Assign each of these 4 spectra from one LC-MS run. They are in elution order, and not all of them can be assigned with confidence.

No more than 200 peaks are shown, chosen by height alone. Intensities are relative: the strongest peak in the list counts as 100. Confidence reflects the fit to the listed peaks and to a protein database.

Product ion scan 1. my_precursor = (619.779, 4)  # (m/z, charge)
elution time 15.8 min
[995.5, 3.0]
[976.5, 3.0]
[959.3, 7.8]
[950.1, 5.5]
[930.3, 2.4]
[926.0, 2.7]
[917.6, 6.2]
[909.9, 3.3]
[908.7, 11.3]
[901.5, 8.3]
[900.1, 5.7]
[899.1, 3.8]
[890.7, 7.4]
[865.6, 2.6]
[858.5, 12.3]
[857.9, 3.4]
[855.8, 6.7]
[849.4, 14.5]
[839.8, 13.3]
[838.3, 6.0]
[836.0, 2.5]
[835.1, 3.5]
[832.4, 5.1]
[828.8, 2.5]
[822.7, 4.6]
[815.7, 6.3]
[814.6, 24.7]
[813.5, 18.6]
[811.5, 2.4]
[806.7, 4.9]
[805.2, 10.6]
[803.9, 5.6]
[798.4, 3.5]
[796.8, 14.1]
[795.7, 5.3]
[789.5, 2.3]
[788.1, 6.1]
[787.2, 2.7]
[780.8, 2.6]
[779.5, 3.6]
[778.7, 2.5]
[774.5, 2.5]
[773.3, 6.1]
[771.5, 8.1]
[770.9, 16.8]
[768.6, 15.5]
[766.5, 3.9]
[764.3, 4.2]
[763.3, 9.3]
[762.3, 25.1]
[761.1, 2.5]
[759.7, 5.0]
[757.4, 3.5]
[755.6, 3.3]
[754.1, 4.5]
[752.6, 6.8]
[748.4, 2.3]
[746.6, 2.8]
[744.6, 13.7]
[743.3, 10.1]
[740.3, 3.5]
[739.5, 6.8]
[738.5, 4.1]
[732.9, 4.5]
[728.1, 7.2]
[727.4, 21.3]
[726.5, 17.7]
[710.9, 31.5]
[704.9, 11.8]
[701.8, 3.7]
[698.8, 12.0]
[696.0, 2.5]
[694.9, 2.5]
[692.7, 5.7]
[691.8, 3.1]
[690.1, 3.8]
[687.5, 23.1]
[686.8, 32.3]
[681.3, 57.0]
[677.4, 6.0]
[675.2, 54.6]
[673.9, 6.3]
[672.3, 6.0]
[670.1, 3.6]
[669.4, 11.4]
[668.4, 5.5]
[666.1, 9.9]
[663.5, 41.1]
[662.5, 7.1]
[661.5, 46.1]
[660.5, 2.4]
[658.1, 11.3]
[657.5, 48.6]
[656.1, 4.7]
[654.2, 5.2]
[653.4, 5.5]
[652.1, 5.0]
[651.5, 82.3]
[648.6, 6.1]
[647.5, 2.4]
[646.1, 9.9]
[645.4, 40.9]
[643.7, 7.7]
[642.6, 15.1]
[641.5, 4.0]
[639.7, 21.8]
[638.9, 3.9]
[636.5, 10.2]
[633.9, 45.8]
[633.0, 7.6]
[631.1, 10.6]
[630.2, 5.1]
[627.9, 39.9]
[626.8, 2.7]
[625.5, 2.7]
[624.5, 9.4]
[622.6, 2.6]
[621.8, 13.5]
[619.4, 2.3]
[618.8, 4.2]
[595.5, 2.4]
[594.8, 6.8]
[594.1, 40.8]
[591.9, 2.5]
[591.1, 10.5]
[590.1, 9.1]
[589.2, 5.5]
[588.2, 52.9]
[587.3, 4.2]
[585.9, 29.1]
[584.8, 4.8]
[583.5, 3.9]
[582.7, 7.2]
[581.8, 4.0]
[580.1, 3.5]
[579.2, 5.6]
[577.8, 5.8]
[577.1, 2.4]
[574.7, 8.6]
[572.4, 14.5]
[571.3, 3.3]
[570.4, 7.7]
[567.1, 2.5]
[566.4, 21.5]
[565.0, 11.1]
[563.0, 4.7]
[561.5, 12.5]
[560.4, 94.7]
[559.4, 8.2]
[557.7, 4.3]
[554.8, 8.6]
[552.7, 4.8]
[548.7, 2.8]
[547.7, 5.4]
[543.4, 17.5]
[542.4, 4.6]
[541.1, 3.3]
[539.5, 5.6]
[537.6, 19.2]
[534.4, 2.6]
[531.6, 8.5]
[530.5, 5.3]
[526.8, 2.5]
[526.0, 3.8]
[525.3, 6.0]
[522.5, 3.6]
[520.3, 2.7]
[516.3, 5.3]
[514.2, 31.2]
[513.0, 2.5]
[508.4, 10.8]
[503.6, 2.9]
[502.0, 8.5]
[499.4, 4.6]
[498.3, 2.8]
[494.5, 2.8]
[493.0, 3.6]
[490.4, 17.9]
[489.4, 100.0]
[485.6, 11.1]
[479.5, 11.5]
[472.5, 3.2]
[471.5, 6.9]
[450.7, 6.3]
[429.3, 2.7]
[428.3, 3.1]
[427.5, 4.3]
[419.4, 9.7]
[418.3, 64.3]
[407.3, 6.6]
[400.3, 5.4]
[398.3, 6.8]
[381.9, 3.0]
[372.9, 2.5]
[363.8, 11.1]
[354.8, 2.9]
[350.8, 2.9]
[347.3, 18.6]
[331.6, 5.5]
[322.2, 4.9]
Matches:
  HSDSGSDSKH[Carbamidomethyl]DATASSSTTAAATAR | 15%
  H[Carbamidomethyl]SDSGSDSKHDATASSSTTAAATAR | 15%
  [Carbamidomethyl]-HSDSGSDSKHDATASSSTTAAATAR | 10%
  HSDSGSDSK[Carbamidomethyl]HDATASSSTTAAATAR | 10%
The site of the modification is ambiguous.
Identified fragments (best match): y3+ 347.3, y4+ 418.3, y4+ isotope 419.4, y5+ 489.4, y5+ isotope 490.4, b15+++ 514.2, y6+ 560.4, y6+ isotope 561.5, y14++ 633.9, y7+ 661.5, y7+ isotope 662.5, b20+++ 663.5, b22+++ 710.9, b14++ 727.4, b15++ 770.9, b8+ 773.3, b8+ isotope 774.5, b16++ 814.6, b9+ 901.5, b18++ 908.7

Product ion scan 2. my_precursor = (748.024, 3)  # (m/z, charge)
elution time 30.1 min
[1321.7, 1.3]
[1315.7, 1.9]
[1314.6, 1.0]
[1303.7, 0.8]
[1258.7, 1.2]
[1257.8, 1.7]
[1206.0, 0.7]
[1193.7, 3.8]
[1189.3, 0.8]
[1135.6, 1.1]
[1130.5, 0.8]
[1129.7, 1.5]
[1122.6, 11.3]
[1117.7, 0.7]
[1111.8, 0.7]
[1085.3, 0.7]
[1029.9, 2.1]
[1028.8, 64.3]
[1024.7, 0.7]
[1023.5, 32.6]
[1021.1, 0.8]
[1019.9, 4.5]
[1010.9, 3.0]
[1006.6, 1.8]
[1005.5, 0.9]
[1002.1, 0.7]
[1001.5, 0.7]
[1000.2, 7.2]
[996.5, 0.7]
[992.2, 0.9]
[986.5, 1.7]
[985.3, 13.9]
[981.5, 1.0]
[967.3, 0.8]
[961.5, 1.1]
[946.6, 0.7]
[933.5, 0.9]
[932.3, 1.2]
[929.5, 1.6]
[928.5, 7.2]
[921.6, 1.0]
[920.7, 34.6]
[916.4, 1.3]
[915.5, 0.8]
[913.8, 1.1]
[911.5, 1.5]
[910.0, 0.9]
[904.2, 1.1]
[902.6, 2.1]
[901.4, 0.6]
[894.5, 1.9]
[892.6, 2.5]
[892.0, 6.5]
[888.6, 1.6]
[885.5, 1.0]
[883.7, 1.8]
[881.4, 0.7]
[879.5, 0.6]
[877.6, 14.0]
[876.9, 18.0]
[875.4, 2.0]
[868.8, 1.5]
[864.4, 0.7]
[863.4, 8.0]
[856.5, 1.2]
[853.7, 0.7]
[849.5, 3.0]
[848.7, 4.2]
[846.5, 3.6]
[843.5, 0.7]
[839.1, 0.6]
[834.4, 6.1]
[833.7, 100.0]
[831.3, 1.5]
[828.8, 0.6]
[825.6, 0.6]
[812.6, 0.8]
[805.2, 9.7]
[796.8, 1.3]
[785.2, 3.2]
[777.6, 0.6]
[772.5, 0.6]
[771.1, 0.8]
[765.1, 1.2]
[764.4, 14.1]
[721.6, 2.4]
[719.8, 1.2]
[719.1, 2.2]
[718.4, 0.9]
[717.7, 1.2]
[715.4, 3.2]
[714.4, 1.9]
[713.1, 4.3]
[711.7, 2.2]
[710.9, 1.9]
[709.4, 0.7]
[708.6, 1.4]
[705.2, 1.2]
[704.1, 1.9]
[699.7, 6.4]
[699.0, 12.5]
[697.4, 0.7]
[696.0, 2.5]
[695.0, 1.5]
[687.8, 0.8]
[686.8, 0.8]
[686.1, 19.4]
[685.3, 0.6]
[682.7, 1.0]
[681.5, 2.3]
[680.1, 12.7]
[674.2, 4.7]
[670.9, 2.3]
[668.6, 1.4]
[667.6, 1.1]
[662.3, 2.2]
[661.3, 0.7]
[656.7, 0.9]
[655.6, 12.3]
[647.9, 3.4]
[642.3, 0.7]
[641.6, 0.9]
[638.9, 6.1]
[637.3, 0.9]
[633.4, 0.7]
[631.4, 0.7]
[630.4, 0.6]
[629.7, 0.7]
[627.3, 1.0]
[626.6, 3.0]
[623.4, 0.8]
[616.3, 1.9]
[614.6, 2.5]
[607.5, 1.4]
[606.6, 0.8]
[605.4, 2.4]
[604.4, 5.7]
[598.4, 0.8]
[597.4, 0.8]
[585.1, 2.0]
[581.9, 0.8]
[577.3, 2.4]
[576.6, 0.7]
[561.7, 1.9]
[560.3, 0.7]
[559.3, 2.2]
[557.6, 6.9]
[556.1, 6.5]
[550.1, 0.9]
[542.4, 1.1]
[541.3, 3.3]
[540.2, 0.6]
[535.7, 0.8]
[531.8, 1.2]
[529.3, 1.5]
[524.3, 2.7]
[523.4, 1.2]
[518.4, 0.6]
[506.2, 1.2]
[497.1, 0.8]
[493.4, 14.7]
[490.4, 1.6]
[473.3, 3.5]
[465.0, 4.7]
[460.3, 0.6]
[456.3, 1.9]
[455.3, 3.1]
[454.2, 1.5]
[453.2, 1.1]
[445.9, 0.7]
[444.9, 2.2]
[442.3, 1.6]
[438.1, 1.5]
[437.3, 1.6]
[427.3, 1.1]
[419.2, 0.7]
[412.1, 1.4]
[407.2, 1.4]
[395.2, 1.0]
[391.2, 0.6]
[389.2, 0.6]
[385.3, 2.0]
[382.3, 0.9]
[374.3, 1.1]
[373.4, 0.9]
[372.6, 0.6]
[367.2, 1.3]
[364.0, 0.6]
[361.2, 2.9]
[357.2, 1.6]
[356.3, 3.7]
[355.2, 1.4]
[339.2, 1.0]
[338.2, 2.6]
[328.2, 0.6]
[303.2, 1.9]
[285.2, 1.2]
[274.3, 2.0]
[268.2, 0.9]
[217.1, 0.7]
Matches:
  SVSESSPGDSPVK[Carbamidomethyl]PPEGSSGAAR | 40%
  SVSESSPGDSPVKPPE[Carbamidomethyl]GSSGAAR | 20%
The site of the modification is ambiguous.
Identified fragments (best match): y4-H2O+ 356.3, b6-H2O+ 559.3, b6-H2O+ isotope 560.3, b6+ 577.3, y13++ 655.6, b7+ 674.2, y21-H2O+++ 680.1, y21+++ 686.1, y14++ 699.0, y16++ 785.2, y17++ 833.7, b9+ 846.5, y18++ 876.9, y19++ 920.7, y10+ 928.5, y10+ isotope 929.5, y20++ 985.3, y21++ 1028.8

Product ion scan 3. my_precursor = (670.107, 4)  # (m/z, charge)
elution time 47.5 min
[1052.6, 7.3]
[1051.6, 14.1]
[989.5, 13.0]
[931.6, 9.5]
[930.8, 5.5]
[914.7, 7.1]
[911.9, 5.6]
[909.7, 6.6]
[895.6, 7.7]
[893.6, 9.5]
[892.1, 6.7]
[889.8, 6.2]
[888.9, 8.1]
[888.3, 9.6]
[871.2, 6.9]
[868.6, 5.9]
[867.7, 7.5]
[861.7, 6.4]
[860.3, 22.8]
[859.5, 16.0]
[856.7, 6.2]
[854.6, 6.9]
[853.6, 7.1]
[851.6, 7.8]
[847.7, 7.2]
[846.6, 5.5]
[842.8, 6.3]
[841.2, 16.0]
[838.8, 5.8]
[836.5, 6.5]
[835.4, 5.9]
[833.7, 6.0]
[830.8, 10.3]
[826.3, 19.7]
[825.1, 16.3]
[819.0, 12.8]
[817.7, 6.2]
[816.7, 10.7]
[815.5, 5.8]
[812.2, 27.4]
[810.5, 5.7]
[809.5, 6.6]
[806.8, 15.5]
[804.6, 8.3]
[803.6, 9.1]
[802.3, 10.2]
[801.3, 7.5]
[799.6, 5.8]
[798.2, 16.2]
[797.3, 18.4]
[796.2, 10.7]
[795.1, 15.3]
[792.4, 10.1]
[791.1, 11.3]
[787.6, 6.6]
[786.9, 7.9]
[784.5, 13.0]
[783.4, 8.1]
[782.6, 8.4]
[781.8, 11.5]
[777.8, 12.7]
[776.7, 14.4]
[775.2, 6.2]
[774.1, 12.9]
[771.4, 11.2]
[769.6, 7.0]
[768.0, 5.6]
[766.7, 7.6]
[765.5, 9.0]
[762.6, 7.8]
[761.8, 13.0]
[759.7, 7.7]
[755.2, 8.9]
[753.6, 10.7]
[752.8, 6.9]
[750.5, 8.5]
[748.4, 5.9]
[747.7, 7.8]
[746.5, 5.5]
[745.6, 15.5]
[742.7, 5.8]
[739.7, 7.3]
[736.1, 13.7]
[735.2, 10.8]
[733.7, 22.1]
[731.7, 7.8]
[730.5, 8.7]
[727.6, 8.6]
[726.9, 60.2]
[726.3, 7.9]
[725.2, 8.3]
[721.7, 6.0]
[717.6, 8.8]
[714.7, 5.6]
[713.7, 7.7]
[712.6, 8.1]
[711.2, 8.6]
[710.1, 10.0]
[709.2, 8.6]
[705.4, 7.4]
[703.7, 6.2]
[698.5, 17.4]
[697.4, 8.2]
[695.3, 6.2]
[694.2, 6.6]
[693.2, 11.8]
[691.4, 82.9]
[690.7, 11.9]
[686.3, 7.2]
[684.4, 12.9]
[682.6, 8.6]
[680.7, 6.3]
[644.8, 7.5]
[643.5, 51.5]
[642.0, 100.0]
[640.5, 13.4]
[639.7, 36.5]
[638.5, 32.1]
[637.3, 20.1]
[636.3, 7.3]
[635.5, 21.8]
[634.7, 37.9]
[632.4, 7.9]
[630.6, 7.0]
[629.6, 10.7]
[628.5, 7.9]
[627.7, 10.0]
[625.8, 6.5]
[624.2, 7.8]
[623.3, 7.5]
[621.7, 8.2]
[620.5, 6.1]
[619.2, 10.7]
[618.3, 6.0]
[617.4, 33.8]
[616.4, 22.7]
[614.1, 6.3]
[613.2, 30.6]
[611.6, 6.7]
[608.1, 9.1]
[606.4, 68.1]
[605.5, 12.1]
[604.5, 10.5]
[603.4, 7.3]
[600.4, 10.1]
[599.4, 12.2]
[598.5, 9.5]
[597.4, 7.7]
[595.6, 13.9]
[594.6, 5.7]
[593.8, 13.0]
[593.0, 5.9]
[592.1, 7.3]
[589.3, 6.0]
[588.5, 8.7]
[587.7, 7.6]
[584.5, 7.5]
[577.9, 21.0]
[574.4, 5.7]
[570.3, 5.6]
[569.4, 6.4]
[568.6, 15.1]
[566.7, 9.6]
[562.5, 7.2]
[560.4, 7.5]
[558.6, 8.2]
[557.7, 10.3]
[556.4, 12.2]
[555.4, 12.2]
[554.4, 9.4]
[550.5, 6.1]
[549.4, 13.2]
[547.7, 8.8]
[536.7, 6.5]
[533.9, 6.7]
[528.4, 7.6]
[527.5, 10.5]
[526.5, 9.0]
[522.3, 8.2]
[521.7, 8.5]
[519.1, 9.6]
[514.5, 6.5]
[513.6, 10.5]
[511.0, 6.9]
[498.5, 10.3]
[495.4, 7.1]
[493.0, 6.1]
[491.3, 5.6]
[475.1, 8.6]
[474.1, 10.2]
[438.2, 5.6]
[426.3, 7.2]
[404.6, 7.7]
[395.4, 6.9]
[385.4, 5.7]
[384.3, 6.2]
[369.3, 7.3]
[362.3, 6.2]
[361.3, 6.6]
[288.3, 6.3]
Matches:
  VGSSLRPSLEAQAVAPSAEWSK[Carbamidomethyl]PPR | 55%
  VGSSLRPSLEAQAVAPSAE[Carbamidomethyl]WSKPPR | 15%
The site of the modification is ambiguous.
Identified fragments (best match): y4+ 554.4, y10++ 606.4, b12++ 613.2, y11++ 642.0, y12++ 691.4, b7+ 697.4, b14++ 698.5, y13++ 726.9, b8+ 784.5, y14++ 791.1

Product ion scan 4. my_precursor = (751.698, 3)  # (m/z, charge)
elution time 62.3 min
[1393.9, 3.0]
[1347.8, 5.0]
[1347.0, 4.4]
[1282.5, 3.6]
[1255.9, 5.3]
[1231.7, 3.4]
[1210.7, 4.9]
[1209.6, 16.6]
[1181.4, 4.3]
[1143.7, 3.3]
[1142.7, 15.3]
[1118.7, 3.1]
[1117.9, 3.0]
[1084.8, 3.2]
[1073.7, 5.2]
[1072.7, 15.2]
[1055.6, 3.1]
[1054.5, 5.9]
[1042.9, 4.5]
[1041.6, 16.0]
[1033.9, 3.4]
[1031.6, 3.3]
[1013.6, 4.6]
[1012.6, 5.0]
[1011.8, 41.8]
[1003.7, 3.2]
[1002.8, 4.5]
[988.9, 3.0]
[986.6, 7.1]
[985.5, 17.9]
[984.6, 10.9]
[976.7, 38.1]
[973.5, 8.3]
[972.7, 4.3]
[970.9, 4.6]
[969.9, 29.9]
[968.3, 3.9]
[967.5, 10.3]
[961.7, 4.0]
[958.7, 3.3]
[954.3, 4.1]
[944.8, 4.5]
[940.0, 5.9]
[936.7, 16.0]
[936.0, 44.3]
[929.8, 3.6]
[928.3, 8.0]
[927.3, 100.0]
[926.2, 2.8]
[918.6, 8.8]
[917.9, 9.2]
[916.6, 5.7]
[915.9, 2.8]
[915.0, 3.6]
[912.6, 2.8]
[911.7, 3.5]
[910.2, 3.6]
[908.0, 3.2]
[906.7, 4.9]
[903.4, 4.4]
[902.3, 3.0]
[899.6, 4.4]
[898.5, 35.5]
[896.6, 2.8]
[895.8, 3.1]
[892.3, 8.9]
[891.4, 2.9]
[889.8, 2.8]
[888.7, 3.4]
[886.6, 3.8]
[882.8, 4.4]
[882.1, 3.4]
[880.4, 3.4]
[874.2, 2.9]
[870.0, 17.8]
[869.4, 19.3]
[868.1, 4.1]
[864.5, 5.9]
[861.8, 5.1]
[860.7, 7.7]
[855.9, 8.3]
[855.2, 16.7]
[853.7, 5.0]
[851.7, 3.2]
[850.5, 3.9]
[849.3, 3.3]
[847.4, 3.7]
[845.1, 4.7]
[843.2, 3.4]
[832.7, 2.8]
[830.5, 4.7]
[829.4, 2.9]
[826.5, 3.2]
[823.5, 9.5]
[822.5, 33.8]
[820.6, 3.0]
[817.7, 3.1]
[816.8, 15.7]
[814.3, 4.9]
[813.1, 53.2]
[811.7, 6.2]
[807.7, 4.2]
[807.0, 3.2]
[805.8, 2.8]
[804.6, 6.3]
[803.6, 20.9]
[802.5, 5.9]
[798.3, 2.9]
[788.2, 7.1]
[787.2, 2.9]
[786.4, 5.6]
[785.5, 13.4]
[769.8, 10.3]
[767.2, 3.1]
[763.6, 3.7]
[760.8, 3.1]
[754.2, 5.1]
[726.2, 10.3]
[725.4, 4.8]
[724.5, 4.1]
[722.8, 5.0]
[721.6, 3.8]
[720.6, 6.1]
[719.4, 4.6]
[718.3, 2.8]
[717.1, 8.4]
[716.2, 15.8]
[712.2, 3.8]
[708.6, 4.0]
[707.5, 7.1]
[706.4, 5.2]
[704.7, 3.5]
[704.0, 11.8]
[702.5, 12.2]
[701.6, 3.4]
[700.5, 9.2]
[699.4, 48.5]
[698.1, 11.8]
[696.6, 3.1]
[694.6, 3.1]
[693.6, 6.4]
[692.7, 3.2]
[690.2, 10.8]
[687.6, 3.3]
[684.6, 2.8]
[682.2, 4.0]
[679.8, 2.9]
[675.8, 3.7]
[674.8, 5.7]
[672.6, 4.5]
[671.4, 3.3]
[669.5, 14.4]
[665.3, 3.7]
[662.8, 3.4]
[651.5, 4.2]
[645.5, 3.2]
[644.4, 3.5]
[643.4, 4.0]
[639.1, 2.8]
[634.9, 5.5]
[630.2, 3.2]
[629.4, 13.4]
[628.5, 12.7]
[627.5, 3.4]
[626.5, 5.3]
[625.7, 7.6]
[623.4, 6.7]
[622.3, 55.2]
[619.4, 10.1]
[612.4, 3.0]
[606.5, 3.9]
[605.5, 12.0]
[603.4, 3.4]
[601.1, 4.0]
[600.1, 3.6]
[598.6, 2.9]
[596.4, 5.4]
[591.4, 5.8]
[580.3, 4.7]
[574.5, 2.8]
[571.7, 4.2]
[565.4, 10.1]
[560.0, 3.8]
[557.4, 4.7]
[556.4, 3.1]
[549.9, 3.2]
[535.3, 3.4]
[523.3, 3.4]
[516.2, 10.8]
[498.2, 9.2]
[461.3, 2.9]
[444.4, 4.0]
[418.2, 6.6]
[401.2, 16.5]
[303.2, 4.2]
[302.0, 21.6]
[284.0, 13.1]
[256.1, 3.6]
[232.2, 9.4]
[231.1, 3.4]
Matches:
  [Formyl]-DSAVDLSSLKHSYSLGFADGR | 85%
PTMs: formylation on the N-terminus; Molecular formula: C97H149N27O35; Bonds covered: 16 of 20
Identified fragments: b2+ 231.1, y2+ 232.2, b3+ 302.0, b4+ 401.2, y4+ 418.2, b5-H2O+ 498.2, b5+ 516.2, y5+ 565.4, y11++ 605.5, y6+ 622.3, y6+ isotope 623.4, b6+ 629.4, y12++ 669.5, b7+ or b13++ 716.2, y13++ 726.2, y14++ 769.8, y15++ 813.1, b15++ 816.8, y8+ 822.5, y8+ isotope 823.5, y16++ 869.4, b9-H2O+ 898.5, b9-H2O+ isotope 899.6, b17++ 918.6, y17++ 927.3, y18++ 976.7, y9+ 985.5, y9+ isotope 986.6, b19++ 1011.8, y10+ 1072.7, y10+ isotope 1073.7, y11+ 1209.6, y11+ isotope 1210.7

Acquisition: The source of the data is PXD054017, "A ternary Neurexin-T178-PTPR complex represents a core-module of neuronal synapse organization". The study's record names Mus musculus and Rattus norvegicus. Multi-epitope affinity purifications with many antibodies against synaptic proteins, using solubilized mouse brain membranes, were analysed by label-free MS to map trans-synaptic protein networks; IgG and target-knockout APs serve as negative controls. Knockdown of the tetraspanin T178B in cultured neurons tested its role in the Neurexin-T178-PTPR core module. Conditions of this sample: material: brain membrane fraction; treatment: affinity purification with anti-RTN4R; method: Orbitrap Elite, CID top10. The protease used was trypsin. Fragment masses are of low resolution, good to about 0.5 m/z.